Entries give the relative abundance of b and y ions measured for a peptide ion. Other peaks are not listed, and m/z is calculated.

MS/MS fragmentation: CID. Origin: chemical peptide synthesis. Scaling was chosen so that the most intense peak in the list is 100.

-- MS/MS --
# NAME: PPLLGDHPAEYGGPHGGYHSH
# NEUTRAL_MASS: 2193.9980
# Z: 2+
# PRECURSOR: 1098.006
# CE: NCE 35
"MZ","Rel. Int.","label"
"380.168","3.0","y3"
"421.281","7.0","b4"
"478.302","6.0","b5"
"503.218","1.0","y10(2+)"
"543.231","2.0","y4"
"593.329","100.0","b6"
"595.796","4.0","b11(2+)"
"600.253","5.0","y5"
"649.271","1.0","y12(2+)"
"657.274","19.0","y6"
"684.789","1.0","y13(2+)"
"730.388","39.0","b7"
"733.316","4.0","y14(2+)"
"794.333","5.0","y7"
"798.384","2.0","b16(2+)"
"801.845","10.0","y15(2+)"
"826.894","3.0","b17(2+)"
"827.441","5.0","b8"
"859.359","2.0","y16(2+)"
"887.869","5.0","y17(2+)"
"891.386","14.0","y8"
"898.478","8.0","b9"
"908.426","14.0","b18(2+)"
"944.411","12.0","y18(2+)"
"948.407","14.0","y9"
"976.956","61.0","b19(2+)"
"1000.954","42.0","y19(2+)"
"1005.429","28.0","y10"
"1020.472","76.0","b20(2+)"
"1027.521","29.0","b10"
"1049.480","27.0","y20(2+)"
"1168.492","31.0","y11"
"1190.584","19.0","b11"
"1247.605","10.0","b12"
"1297.534","8.0","y12"
"1304.627","12.0","b13"
"1368.572","14.0","y13"
"1401.680","3.0","b14"
"1465.624","74.0","y14"
"1538.739","18.0","b15"
"1595.760","7.0","b16"
"1602.683","70.0","y15"
"1652.782","4.0","b17"
"1717.710","3.0","y16"
"1774.732","6.0","y17"
"1815.845","10.0","b18"
"1887.816","1.0","y18"
"1952.904","1.0","b19"

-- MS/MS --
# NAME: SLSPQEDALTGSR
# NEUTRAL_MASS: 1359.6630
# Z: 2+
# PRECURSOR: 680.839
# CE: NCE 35
"MZ","Rel. Int.","label"
"201.123","1.0","b2"
"288.155","3.0","b3"
"319.172","4.0","y3"
"420.220","8.0","y4"
"533.304","3.0","y5"
"537.265","100.0","y10(2+)"
"580.781","71.0","y11(2+)"
"604.341","3.0","y6"
"642.309","2.0","b6"
"719.368","4.0","y7"
"757.336","2.0","b7"
"828.373","1.0","b8"
"848.411","4.0","y8"
"941.457","3.0","b9"
"976.469","1.0","y9"
"1042.505","2.0","b10"
"1073.522","14.0","y10"
"1160.554","9.0","y11"

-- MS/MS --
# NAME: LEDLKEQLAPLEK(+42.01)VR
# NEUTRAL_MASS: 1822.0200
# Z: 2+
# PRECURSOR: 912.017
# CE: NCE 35
"MZ","Rel. Int.","label"
"358.161","9.0","b3"
"444.293","7.0","y3"
"471.245","5.0","b4"
"573.336","3.0","y4"
"599.340","4.0","b5"
"612.851","1.0","y10(2+)"
"676.898","9.0","y11(2+)"
"686.420","2.0","y5"
"728.383","12.0","b6"
"733.440","22.0","y12(2+)"
"783.472","100.0","y6"
"790.954","14.0","y13(2+)"
"854.509","72.0","y7"
"855.475","12.0","y14(2+)"
"856.441","13.0","b7"
"967.594","29.0","y8"
"969.525","26.0","b8"
"1040.562","46.0","b9"
"1095.652","29.0","y9"
"1137.615","1.0","b10"
"1224.695","52.0","y10"
"1250.699","3.0","b11"
"1352.790","6.0","y11"
"1379.742","4.0","b12"
"1549.847","2.0","b13"
"1648.916","5.0","b14"